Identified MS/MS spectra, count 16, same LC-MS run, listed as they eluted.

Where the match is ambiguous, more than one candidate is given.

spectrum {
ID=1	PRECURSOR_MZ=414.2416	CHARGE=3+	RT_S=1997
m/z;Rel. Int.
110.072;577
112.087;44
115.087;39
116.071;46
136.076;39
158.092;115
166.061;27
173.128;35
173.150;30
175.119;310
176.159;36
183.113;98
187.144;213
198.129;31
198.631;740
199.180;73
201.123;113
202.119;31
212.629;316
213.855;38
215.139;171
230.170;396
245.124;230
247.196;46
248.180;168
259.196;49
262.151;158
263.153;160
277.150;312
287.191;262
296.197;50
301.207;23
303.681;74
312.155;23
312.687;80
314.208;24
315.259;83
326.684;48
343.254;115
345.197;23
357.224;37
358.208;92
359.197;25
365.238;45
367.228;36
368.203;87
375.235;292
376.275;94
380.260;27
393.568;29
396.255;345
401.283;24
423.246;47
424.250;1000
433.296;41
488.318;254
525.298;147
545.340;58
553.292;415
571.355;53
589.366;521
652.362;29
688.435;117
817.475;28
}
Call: (tmt)-GHEVTLISR
Match confidence: confident, 99%
Other candidates: none
Peak identities:
175.119 → y1
262.151 → y2
375.235 → y3
488.318 → y4
589.366 → y5
688.435 → y6
817.475 → y7
287.191 → b1
424.250 → b2
212.629 → b2^2+
553.292 → b3
277.150 → b3^2+
652.362 → b4
326.684 → b4^2+
158.092 → y1-NH3
245.124 → y2-NH3
357.224 → y3-H2O
358.208 → y3-NH3
571.355 → y5-H2O
368.203 → b5-H2O^2+
259.196 → a1
396.255 → a2
525.298 → a3
173.128 → int. VT-CO
183.113 → int. VT-H2O
187.144 → int. TL-CO
201.123 → int. VT
215.139 → int. TL
296.197 → int. VTL-H2O
314.208 → int. VTL
110.072 → H immonium
112.087 → R-NH3 immonium
230.170 → intact tag

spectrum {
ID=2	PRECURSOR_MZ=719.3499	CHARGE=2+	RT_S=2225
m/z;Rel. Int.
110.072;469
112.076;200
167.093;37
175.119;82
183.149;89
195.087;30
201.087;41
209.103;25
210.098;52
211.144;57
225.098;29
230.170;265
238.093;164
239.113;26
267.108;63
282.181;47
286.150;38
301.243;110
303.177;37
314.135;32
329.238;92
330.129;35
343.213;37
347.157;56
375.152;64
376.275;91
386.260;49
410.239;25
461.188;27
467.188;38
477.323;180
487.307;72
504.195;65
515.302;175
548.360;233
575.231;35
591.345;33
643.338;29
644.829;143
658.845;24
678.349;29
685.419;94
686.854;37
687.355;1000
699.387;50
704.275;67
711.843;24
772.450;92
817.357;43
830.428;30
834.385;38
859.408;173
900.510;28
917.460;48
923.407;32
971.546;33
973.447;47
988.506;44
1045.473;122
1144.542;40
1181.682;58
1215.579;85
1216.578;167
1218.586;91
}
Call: (tmt)-VGEPSMSAM(ox)QR
Match confidence: fairly confident, 90%
Other candidates: none
Peak identities:
175.119 → y1
303.177 → y2
923.407 → y8
329.238 → b1
386.260 → b2
515.302 → b3
699.387 → b5
830.428 → b6
917.460 → b7
286.150 → y2-NH3
859.408 → y8-CH4SO
1045.473 → y10-CH4SO
301.243 → a1
487.307 → a3
687.355 → precursor-CH4SO^2+
230.170 → intact tag

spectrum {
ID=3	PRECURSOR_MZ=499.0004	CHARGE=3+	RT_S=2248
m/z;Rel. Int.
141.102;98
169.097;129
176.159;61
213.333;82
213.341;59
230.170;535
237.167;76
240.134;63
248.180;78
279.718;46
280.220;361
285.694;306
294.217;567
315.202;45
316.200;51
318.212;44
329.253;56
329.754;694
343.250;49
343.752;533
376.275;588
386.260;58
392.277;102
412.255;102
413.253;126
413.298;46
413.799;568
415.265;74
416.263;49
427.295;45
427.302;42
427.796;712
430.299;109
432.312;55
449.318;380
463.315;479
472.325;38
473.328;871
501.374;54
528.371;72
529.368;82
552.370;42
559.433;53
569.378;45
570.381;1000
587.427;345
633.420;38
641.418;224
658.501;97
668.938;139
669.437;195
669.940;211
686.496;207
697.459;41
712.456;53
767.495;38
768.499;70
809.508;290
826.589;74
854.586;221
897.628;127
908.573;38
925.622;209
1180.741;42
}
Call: (tmt)-K(tmt)VPAAPPK(tmt)
Match confidence: confident, 99%
Other candidates: none
Peak identities:
376.275 → y1
473.328 → y2
237.167 → y2^2+
570.381 → y3
285.694 → y3^2+
641.418 → y4
712.456 → y5
809.508 → y6
908.573 → y7
587.427 → b1
294.217 → b1^2+
686.496 → b2
343.752 → b2^2+
392.277 → b3^2+
854.586 → b4
427.796 → b4^2+
925.622 → b5
463.315 → b5^2+
552.370 → y3-H2O
559.433 → a1
658.501 → a2
826.589 → a4
897.628 → a5
141.102 → int. PA-CO
169.097 → int. PA
240.134 → int. PAA
230.170 → intact tag

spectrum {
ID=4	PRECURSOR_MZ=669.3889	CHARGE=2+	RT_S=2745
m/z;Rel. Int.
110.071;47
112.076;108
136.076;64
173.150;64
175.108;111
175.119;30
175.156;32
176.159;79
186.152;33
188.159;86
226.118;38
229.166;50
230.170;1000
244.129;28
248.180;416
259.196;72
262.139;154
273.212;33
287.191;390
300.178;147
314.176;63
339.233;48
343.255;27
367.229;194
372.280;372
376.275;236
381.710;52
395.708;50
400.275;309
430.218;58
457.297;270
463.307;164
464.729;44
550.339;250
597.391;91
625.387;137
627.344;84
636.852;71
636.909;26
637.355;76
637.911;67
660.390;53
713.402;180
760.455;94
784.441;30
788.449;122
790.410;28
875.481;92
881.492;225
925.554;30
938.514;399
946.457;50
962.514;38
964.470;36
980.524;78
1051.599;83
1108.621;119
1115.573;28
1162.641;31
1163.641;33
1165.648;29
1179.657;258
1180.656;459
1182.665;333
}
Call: (tmt)-GIGPAYSSK(tmt)
Match confidence: confident, 99%
Other candidates: none
Peak identities:
376.275 → y1
463.307 → y2
550.339 → y3
713.402 → y4
784.441 → y5
881.492 → y6
938.514 → y7
1051.599 → y8
287.191 → b1
400.275 → b2
457.297 → b3
625.387 → b5
788.449 → b6
875.481 → b7
962.514 → b8
259.196 → a1
372.280 → a2
597.391 → a5
760.455 → a6
660.390 → precursor-H2O^2+
226.118 → int. GPA
136.076 → Y immonium
230.170 → intact tag

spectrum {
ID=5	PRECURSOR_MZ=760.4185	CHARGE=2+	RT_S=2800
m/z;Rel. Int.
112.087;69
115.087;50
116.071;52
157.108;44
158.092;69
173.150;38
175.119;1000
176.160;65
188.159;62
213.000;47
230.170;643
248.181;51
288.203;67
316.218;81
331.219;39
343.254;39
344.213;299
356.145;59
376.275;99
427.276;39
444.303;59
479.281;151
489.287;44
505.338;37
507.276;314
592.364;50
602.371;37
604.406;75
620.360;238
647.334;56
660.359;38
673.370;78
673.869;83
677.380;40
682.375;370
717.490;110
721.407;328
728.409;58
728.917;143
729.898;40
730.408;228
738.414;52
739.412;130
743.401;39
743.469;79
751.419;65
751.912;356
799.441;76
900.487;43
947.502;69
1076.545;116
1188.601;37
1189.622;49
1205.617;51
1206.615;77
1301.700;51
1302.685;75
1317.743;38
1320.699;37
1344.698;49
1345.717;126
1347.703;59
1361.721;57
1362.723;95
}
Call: (tmt)-NYITPEELRR
Match confidence: confident, 99%
Other candidates: none
Peak identities:
175.119 → y1
331.219 → y2
444.303 → y3
799.441 → y6
900.487 → y7
344.213 → b1
507.276 → b2
620.360 → b3
721.407 → b4
947.502 → b6
1076.545 → b7
1189.622 → b8
673.370 → b9^2+
157.108 → y1-H2O
158.092 → y1-NH3
427.276 → y3-NH3
316.218 → a1
479.281 → a2
592.364 → a3
751.419 → precursor-H2O^2+
751.912 → precursor-NH3^2+
356.145 → int. PEE
112.087 → R-NH3 immonium
230.170 → intact tag
673.869 → b9^2+ iso1

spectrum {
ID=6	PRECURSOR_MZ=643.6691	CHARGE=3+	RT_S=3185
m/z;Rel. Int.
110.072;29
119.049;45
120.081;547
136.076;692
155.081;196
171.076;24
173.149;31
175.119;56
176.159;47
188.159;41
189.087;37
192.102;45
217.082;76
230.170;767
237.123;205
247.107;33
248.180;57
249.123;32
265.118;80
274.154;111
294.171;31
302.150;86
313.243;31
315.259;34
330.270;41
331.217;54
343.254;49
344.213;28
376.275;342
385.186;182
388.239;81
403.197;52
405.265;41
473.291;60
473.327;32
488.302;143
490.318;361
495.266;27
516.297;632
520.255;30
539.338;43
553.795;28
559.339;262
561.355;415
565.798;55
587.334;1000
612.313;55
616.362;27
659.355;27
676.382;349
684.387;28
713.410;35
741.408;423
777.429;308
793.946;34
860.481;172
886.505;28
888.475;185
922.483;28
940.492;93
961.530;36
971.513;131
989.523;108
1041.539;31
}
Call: (tmt)-TGQAPGFTYTDANK(tmt)
Match confidence: confident, 99%
Other candidates: none
Peak identities:
376.275 → y1
490.318 → y2
561.355 → y3
676.382 → y4
777.429 → y5
940.492 → y6
1041.539 → y7
331.217 → b1
388.239 → b2
516.297 → b3
587.334 → b4
684.387 → b5
741.408 → b6
888.475 → b7
989.523 → b8
473.291 → y2-NH3
659.355 → y4-NH3
922.483 → y6-H2O
971.513 → b8-H2O
488.302 → a3
559.339 → a4
713.410 → a6
860.481 → a7
961.530 → a8
155.081 → int. PG
189.087 → int. TD-CO
217.082 → int. TD
237.123 → int. TY-CO
247.107 → int. TY-H2O
249.123 → int. FT
265.118 → int. TY
302.150 → int. PGF
403.197 → int. PGFT
120.081 → F immonium
136.076 → Y immonium
230.170 → intact tag

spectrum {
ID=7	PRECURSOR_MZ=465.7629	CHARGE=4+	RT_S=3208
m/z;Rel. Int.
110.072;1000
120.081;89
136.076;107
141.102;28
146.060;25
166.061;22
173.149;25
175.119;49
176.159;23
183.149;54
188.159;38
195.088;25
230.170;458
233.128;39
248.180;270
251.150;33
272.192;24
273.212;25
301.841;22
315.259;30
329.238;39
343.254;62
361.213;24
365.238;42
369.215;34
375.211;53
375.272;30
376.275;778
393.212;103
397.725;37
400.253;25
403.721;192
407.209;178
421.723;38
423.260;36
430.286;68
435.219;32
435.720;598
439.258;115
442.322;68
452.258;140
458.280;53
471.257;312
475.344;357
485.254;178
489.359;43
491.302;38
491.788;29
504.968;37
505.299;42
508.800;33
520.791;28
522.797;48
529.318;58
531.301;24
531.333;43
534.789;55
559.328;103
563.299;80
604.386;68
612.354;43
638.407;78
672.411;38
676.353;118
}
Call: (tmt)-IDAM(ox)HGVVGPYVK(tmt)
Match confidence: confident, 99%
Other candidates: none
Peak identities:
376.275 → y1
475.344 → y2
638.407 → y3
343.254 → b1
458.280 → b2
529.318 → b3
676.353 → b4
407.209 → b5^2+
435.720 → b6^2+
485.254 → b7^2+
534.789 → b8^2+
563.299 → b9^2+
612.354 → b4-CH4SO
315.259 → a1
430.286 → a2
195.088 → int. HG
110.072 → H immonium
136.076 → Y immonium
230.170 → intact tag

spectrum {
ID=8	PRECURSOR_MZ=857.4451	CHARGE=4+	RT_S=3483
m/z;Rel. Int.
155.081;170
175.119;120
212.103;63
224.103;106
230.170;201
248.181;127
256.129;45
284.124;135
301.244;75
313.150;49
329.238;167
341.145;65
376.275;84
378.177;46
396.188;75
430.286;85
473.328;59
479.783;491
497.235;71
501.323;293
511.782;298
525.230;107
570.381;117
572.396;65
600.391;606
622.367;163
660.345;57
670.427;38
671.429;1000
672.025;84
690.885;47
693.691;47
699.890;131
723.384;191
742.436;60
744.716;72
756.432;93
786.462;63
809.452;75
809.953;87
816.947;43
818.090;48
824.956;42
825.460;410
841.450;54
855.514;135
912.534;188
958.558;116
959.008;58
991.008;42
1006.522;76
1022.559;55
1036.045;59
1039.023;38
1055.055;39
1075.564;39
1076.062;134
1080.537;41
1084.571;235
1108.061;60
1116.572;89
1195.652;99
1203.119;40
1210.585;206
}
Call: (tmt)-VTAVAPSGPGEPGPPSDAVFARDPM(ox)RPPGPVR
Match confidence: fairly confident, 90%
Other candidates: none
Peak identities:
175.119 → y1
622.367 → y6
1022.559 → y9
511.782 → y9^2+
841.450 → y15^2+
991.008 → y18^2+
1116.572 → y21^2+
744.716 → y21^3+
329.238 → b1
430.286 → b2
501.323 → b3
600.391 → b4
671.429 → b5
855.514 → b7
912.534 → b8
1195.652 → b11
1203.119 → b23^2+
958.558 → y9-CH4SO
479.783 → y9-CH4SO^2+
809.452 → y15-CH4SO^2+
959.008 → y18-CH4SO^2+
1084.571 → y21-CH4SO^2+
1108.061 → y21-NH3^2+
301.244 → a1
473.328 → a3
572.396 → a4
155.081 → int. GP
212.103 → int. GPG
256.129 → int. APS
284.124 → int. PGE
313.150 → int. APSG
341.145 → int. GPGE
396.188 → int. PSGPG
525.230 → int. PSGPGE
230.170 → intact tag
809.953 → y15-CH4SO^2+ iso1

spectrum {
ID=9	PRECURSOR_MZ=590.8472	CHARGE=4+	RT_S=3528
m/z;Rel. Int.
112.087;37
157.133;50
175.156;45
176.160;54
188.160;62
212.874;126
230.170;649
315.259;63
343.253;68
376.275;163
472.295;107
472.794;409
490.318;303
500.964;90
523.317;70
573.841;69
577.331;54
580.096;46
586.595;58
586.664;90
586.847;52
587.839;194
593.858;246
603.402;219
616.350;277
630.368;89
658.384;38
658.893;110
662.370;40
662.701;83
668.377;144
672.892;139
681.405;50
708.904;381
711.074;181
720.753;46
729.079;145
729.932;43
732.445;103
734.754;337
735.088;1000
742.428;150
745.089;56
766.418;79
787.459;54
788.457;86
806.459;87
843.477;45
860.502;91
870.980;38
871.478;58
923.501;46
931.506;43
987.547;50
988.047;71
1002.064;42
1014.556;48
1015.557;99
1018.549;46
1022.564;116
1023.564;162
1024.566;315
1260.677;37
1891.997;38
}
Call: (tmt)-LEK(tmt)DTEGLRQELNK(tmt)
Match confidence: confident, 99%
Other candidates: none
Peak identities:
376.275 → y1
490.318 → y2
603.402 → y3
732.445 → y4
860.502 → y5
593.858 → y8^2+
658.384 → y9^2+
708.904 → y10^2+
766.418 → y11^2+
630.368 → y12^3+
343.253 → b1
472.295 → b2
472.794 → b4^2+
523.317 → b5^2+
587.839 → b6^2+
616.350 → b7^2+
672.892 → b8^2+
500.964 → b9^3+
586.664 → b11^3+
662.370 → b13^3+
843.477 → y5-NH3
742.428 → b9-NH3^2+
806.459 → b10-NH3^2+
870.980 → b11-NH3^2+
315.259 → a1
586.595 → precursor-NH3^4+
787.459 → precursor^3+
112.087 → R-NH3 immonium
230.170 → intact tag
586.847 → precursor-NH3^4+ iso1
662.701 → b13^3+ iso1
871.478 → b11-NH3^2+ iso1

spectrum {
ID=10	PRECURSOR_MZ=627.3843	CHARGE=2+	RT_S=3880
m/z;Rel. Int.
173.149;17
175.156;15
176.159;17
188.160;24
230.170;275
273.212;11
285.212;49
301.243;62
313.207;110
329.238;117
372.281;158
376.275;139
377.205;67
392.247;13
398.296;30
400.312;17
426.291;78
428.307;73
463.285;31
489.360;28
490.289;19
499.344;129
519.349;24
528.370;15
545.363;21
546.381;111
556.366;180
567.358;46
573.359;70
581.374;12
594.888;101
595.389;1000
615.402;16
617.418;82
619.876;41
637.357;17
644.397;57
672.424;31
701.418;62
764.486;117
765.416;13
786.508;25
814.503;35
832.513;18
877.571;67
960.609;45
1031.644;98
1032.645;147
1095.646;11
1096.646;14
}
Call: (tmt)-M(ox)IFAGIK(tmt)
Match confidence: fairly confident, 85%
Other candidates: (tmt)-M(ox)IFAGLK(tmt), doubtful, 10%
Peak identities (first sequence):
376.275 → y1
489.360 → y2
546.381 → y3
617.418 → y4
764.486 → y5
877.571 → y6
377.205 → b1
490.289 → b2
637.357 → b3
765.416 → b5
528.370 → y3-H2O
426.291 → b2-CH4SO
573.359 → b3-CH4SO
644.397 → b4-CH4SO
701.418 → b5-CH4SO
814.503 → b6-CH4SO
595.389 → precursor-CH4SO^2+
230.170 → intact tag

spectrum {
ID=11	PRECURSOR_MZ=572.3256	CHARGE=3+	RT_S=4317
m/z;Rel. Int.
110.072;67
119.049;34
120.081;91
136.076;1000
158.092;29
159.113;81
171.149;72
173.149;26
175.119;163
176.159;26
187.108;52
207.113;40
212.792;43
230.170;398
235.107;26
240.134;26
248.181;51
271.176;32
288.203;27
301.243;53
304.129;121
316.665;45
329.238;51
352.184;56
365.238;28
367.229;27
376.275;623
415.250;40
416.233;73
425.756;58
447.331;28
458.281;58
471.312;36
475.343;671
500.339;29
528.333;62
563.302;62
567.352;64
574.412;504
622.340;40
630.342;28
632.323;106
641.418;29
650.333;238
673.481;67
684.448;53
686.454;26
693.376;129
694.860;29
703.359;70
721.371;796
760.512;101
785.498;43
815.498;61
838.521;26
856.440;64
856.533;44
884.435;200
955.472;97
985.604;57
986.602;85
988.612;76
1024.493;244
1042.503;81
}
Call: (tmt)-GEFSAYASVVVK(tmt)
Match confidence: confident, 99%
Other candidates: none
Peak identities:
376.275 → y1
475.343 → y2
574.412 → y3
673.481 → y4
760.512 → y5
416.233 → b2
563.302 → b3
650.333 → b4
721.371 → b5
884.435 → b6
955.472 → b7
1042.503 → b8
632.323 → b4-H2O
703.359 → b5-H2O
1024.493 → b8-H2O
622.340 → a4
693.376 → a5
856.440 → a6
159.113 → int. SV-CO
187.108 → int. SV
207.113 → int. FS-CO
235.107 → int. FS
120.081 → F immonium
136.076 → Y immonium
230.170 → intact tag
Probable co-eluting peptide: (tmt)-VEILTALR [z=2] - y1 175.119, y2 288.203, b2 458.281, b4 684.448, y6 686.454, b5 785.498, y7 815.498, b6 856.533

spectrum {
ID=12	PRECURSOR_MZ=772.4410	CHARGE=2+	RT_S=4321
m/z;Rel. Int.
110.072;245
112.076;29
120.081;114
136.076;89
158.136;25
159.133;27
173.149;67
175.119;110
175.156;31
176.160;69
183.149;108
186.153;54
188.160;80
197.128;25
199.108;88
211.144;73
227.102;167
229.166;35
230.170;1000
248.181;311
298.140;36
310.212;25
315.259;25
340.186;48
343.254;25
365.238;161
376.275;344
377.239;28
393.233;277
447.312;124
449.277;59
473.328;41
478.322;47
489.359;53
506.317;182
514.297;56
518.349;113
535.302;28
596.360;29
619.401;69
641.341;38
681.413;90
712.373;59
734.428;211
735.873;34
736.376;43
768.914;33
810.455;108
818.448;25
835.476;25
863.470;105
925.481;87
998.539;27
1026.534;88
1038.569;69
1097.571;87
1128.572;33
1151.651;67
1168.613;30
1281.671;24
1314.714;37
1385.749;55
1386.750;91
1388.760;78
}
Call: (tmt)-YLLDEYAAK(tmt)
Match confidence: confident, 99%
Other candidates: none
Peak identities:
376.275 → y1
447.312 → y2
518.349 → y3
681.413 → y4
810.455 → y5
925.481 → y6
1038.569 → y7
1151.651 → y8
393.233 → b1
506.317 → b2
619.401 → b3
734.428 → b4
863.470 → b5
1026.534 → b6
1097.571 → b7
1168.613 → b8
365.238 → a1
478.322 → a2
835.476 → a5
998.539 → a6
136.076 → Y immonium
230.170 → intact tag

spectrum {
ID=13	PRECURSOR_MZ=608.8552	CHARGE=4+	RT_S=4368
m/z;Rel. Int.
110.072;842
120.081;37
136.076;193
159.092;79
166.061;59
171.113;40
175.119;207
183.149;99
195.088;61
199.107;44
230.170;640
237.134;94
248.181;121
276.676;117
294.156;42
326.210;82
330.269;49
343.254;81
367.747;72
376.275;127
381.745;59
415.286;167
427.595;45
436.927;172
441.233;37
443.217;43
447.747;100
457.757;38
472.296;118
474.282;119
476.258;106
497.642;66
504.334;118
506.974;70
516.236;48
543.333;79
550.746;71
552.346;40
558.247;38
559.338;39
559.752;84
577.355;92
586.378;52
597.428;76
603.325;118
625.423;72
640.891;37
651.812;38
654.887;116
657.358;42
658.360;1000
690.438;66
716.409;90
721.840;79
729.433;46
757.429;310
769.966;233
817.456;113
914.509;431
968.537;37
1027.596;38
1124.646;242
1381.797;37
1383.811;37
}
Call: (tmt)-LEADVHGK(tmt)PLPTIEWLR
Match confidence: confident, 99%
Other candidates: none
Peak identities:
175.119 → y1
474.282 → y3
603.325 → y4
716.409 → y5
817.456 → y6
914.509 → y7
457.757 → y7^2+
1027.596 → y8
1124.646 → y9
769.966 → y11^2+
559.338 → y12^3+
343.254 → b1
472.296 → b2
543.333 → b3
658.360 → b4
757.429 → b5
447.747 → b6^2+
476.258 → b7^2+
654.887 → b8^2+
436.927 → b8^3+
506.974 → b10^3+
729.433 → a5
171.113 → int. PT-CO
195.088 → int. HG
199.107 → int. PT
237.134 → int. VH
294.156 → int. VHG
415.286 → int. GK(tmt)
441.233 → int. PTIE
552.346 → int. HGK(tmt)
625.423 → int. GK(tmt)PL
110.072 → H immonium
159.092 → W immonium
230.170 → intact tag

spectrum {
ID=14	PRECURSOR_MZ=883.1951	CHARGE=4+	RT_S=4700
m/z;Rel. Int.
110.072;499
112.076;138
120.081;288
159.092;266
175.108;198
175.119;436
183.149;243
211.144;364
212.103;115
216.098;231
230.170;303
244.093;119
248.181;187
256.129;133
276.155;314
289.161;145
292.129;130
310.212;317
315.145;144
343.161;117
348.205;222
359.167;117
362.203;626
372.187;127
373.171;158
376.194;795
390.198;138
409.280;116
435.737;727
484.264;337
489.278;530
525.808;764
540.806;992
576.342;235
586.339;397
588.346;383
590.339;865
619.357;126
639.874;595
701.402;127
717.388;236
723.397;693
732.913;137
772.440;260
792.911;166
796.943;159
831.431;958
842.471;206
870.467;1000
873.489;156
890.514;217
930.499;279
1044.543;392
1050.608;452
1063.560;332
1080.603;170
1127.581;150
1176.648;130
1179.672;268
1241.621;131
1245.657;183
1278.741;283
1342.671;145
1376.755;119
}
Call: (tmt)-LNEHFPLVVWQTGSGTQTNM(ox)NVNEVISNR
Match confidence: confident, 99%
Other candidates: none
Peak identities:
175.119 → y1
289.161 → y2
376.194 → y3
489.278 → y4
588.346 → y5
717.388 → y6
831.431 → y7
930.499 → y8
1044.543 → y9
586.339 → b3
723.397 → b4
362.203 → b4^2+
870.467 → b5
435.737 → b5^2+
484.264 → b6^2+
1080.603 → b7
540.806 → b7^2+
1179.672 → b8
590.339 → b8^2+
1278.741 → b9
639.874 → b9^2+
732.913 → b10^2+
796.943 → b11^2+
359.167 → y3-NH3
1127.581 → y10-CH4SO
1241.621 → y11-CH4SO
1342.671 → y12-CH4SO
842.471 → a5
183.149 → int. PL-CO
211.144 → int. PL
216.098 → int. TN
244.093 → int. NE
310.212 → int. PLV
315.145 → int. WQ
343.161 → int. VNE
409.280 → int. PLVV
110.072 → H immonium
120.081 → F immonium
159.092 → W immonium
230.170 → intact tag

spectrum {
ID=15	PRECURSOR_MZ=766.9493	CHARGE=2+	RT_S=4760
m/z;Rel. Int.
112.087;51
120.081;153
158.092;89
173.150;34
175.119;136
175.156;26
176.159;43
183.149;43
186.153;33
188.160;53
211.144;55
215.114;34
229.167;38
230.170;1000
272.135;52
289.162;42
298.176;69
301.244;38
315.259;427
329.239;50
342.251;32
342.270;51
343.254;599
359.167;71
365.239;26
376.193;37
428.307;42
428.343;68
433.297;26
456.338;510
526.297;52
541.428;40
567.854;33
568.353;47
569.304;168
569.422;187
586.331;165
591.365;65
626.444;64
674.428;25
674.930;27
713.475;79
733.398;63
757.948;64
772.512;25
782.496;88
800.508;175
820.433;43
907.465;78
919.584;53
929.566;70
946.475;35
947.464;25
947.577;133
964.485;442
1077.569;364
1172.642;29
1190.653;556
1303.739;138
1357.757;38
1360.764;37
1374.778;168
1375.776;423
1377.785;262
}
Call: (tmt)-ILIGSSFPLSGGR
Match confidence: confident, 99%
Other candidates: none
Peak identities:
175.119 → y1
289.162 → y3
376.193 → y4
586.331 → y6
733.398 → y7
820.433 → y8
907.465 → y9
964.485 → y10
1077.569 → y11
1190.653 → y12
343.254 → b1
456.338 → b2
569.422 → b3
626.444 → b4
713.475 → b5
800.508 → b6
947.577 → b7
158.092 → y1-NH3
215.114 → y2-NH3
272.135 → y3-NH3
359.167 → y4-NH3
569.304 → y6-NH3
946.475 → y10-H2O
947.464 → y10-NH3
1172.642 → y12-H2O
782.496 → b6-H2O
929.566 → b7-H2O
315.259 → a1
428.343 → a2
541.428 → a3
772.512 → a6
919.584 → a7
757.948 → precursor-H2O^2+
183.149 → int. PL-CO
211.144 → int. PL
298.176 → int. PLS
112.087 → R-NH3 immonium
120.081 → F immonium
230.170 → intact tag

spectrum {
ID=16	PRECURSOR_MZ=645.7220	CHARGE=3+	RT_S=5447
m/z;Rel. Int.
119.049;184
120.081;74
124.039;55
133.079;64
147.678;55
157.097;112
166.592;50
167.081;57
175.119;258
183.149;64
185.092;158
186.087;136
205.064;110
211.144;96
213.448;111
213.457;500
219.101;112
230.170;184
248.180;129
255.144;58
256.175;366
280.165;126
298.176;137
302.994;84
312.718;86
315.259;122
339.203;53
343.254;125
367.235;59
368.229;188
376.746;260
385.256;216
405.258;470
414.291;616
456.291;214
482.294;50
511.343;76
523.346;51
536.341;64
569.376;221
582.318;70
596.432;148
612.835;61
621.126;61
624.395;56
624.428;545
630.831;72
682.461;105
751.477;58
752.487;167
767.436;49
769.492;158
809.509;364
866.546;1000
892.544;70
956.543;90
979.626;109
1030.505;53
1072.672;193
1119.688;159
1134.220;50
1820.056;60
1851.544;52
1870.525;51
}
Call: (tmt)-IAPLQGM(ox)LPSLLAPLR
Match confidence: confident, 99%
Other candidates: none
Peak identities:
175.119 → y1
385.256 → y3
456.291 → y4
569.376 → y5
682.461 → y6
769.492 → y7
866.546 → y8
979.626 → y9
343.254 → b1
414.291 → b2
511.343 → b3
624.428 → b4
752.487 → b5
809.509 → b6
956.543 → b7
368.229 → y3-NH3
751.477 → y7-H2O
1119.688 → y11-CH4SO
892.544 → b7-CH4SO
315.259 → a1
596.432 → a4
624.395 → precursor-CH4SO^3+
157.097 → int. PS-CO
167.081 → int. PS-H2O
183.149 → int. PL-CO
185.092 → int. PS
186.087 → int. QG
205.064 → int. GM(ox)
211.144 → int. PL
280.165 → int. LPS-H2O
298.176 → int. LPS
339.203 → int. PLQ
482.294 → int. PSLLA
230.170 → intact tag

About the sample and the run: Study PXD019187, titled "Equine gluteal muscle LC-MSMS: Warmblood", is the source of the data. Sample source (organism): Equus caballus. Experimental condition: strain: Warmblood; material: gluteus medius muscle; mixed groups: myofibrillar myopathy and control horses in one TMT10 set; extract: RIPA buffer protein extract, tryptic peptides. Enzymatic digestion was performed using trypsin. The measurements were made on Q Exactive HF.